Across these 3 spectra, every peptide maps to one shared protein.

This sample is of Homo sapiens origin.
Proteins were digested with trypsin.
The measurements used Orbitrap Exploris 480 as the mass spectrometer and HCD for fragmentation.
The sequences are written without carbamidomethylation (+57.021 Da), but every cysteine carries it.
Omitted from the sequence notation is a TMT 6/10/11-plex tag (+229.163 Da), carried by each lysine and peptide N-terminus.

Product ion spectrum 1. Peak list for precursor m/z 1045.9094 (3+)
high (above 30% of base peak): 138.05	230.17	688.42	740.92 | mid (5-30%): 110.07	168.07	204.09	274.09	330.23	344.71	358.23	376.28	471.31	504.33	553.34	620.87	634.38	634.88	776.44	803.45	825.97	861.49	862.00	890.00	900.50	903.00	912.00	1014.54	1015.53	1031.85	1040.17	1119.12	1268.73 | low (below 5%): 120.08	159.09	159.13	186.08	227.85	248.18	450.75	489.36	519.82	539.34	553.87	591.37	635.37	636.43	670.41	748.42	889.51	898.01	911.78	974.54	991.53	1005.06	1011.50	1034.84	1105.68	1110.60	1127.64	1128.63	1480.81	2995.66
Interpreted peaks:
y1+ +K 376.28
y2+ +Q 504.33
y3+ +S 591.37
y4+ +P 688.42
y4++ 344.71
y5+ +D 803.45
y6+ +P 900.50
y6++ 450.75
y7+ +N 1014.54
y8+ +L 1127.64
b1+ +Q 358.23
b2+ +L 471.31
b3+ +Y 634.38
b4+ +N 748.42
b5+ +K 1105.68
b5++ 553.34
b6+ +Y 1268.73
b6++ 634.88
b8+ +PD 1480.81
b8++ 740.92
b9++ +A 776.44
b10++ +V 825.97
b11++ +A 861.49
b12++ +T 912.00
b13++ +W 1005.06
y4-H2O+ 670.41
y8-NH3+ 1110.60
b12-H2O++ 903.00
a1+ 330.23
YNK internal 635.37
imm. W 159.09
intact tag 230.17
Match: QLYNKYPDAVATWLNPDPSQK
Conf.: 0.99
Other possibilities: -

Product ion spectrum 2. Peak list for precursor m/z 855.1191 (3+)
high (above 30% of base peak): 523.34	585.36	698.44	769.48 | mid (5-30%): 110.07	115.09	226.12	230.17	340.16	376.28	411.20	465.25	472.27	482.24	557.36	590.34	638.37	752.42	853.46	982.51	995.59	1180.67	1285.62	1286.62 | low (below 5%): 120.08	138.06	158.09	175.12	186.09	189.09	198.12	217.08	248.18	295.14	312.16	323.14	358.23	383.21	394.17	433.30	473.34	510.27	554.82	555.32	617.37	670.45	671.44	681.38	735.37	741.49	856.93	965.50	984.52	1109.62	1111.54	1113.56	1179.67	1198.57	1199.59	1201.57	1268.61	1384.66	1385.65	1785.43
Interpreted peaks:
y1+ +K 376.28
y2+ +F 523.34
y3+ +D 638.37
y4+ +N 752.42
y5+ +T 853.46
y6+ +E 982.51
y7+ +E 1111.54
y8+ +S 1198.57
y9+ +S 1285.62
b1+ +Q 358.23
b2+ +N 472.27
b3+ +L 585.36
b4+ +L 698.44
b5+ +A 769.48
b9+ 1179.67
a3+ 557.36
a5+ 741.49
NA-CO internal 158.09
NA internal 186.09
SE-CO internal 189.09
PQ-CO internal 198.12
SE internal 217.08
PQ internal 226.12
PQN internal 340.16
APQN internal 411.20
PQNAV internal 510.27
imm. F 120.08
intact tag 230.17
b9+ isotope 1180.67
Match: QNLLAPQNAVSSEETNDFK
Conf.: 0.99
Other possibilities: -

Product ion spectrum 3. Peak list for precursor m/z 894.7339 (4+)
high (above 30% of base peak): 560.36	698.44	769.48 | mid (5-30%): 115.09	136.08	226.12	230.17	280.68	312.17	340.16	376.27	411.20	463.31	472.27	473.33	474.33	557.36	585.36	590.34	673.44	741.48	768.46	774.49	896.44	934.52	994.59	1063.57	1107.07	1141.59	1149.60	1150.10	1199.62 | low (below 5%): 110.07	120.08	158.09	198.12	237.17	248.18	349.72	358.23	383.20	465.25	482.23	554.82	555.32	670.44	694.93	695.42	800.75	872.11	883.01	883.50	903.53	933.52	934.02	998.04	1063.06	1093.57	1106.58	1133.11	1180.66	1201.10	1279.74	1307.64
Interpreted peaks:
y1+ +K 376.27
y2+ +S 463.31
y3+ +P 560.36
y3++ 280.68
y4+ +L 673.44
y5+ +T 774.49
y6+ +E 903.53
y8++ +KQ 694.93
y9++ +F 768.46
y12++ +TND 933.52
y13++ +E 998.04
y16++ +SSE 1149.60
b1+ +Q 358.23
b2+ +N 472.27
b3+ +L 585.36
b4+ +L 698.44
b5+ +A 769.48
b7+ +PQ 994.59
a3+ 557.36
a4+ 670.44
a5+ 741.48
PQ-CO internal 198.12
PQ internal 226.12
PQN internal 340.16
APQN internal 411.20
imm. F 120.08
intact tag 230.17
y12++ isotope 934.02
y12++ 2nd isotope 934.52
Match: QNLLAPQNAVSSEETNDFKQETLPSK
Conf.: 0.99
Other possibilities: -

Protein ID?
Osteopontin (SPP1, P10451).

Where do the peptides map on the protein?
QLYNKYPDAVATWLNPDPSQK (31-51), QNLLAPQNAVSSEETNDFK (52-70), QNLLAPQNAVSSEETNDFKQETLPSK (52-77).

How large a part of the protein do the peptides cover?
Out of 314 residues, 47; that is 15%.